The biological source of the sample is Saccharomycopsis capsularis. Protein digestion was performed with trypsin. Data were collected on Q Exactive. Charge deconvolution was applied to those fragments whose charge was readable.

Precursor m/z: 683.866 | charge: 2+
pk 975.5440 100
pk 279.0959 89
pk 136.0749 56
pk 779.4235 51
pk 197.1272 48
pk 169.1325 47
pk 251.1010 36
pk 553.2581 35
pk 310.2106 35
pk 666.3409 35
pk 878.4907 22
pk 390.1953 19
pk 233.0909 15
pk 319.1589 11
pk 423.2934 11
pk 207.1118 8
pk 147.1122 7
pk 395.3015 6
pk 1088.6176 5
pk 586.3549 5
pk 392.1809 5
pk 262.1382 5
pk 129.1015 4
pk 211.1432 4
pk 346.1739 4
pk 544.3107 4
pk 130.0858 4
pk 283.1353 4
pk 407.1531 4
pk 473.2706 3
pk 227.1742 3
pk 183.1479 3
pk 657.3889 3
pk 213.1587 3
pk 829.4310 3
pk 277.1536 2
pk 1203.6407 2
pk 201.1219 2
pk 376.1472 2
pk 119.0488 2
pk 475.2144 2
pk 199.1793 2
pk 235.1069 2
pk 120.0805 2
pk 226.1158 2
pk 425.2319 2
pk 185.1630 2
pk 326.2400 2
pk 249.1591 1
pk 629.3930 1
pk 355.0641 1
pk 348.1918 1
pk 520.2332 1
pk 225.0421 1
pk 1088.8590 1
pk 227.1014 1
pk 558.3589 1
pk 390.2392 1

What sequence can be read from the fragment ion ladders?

The precursor at m/z 683.866, charge 2+, has a neutral mass of 1365.717 Da.

From the C-terminus, the y series, with water plus one proton (19.018) as its origin:
y1 147.1122: +128.0944 = K
y2 262.1382: +115.0260 = D
y3 319.1589: +57.0207 = G
y4 390.1953: +71.0364 = A
y5 553.2581: +163.0628 = Y
y6 666.3409: +113.0828 = L/I
y7 779.4235: +113.0826 = L/I
y8 878.4907: +99.0672 = V
y9 975.5440: +97.0533 = P
y10 1088.6176: +113.0736 = L/I
Remainder from the last y ion to MH+: 278.11 = possibly D + Y, or F + M

b series read N-terminus first; origin at a proton (1.007):
b2 279.0959: +278.0886 = possibly D + Y, or M + M(+15.99)
b3 392.1809: +113.0850 = L/I

That gives [278.0886]LPVLLYAGDK; these steps do not settle the rest. Read L as L or I.

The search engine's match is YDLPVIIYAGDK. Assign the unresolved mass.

YD weighs 278.090, for the gap of 278.0886.
Peptide mass: 1365.718 Da (calculated).

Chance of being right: 0.99
Marked peaks: 147.1122 (y1); 262.1382 (y2); 319.1589 (y3); 390.1953 (y4); 553.2581 (y5); 666.3409 (y6); 779.4235 (y7); 878.4907 (y8); 975.5440 (y9); 1088.6176 (y10); 279.0959 (b2); 392.1809 (b3); 129.1015 (y1-H2O); 130.0858 (y1-NH3); 251.1010 (a2); 169.1325 (internal PV-CO); 183.1479 (internal LP-CO); 185.1630 (internal VI-CO); 197.1272 (internal PV); 199.1793 (internal II-CO); 207.1118 (internal YA-CO); 211.1432 (internal LP); 213.1587 (internal VI); 227.1742 (internal II); 235.1069 (internal YA); 249.1591 (internal IY-CO); 277.1536 (internal IY); 310.2106 (internal LPV); 326.2400 (internal VII); 348.1918 (internal IYA); 390.2392 (internal IIY); 407.1531 (internal YAGD); 423.2934 (internal LPVI); 586.3549 (internal PVIIY); 657.3889 (internal PVIIYA); 136.0749 (imm(Y))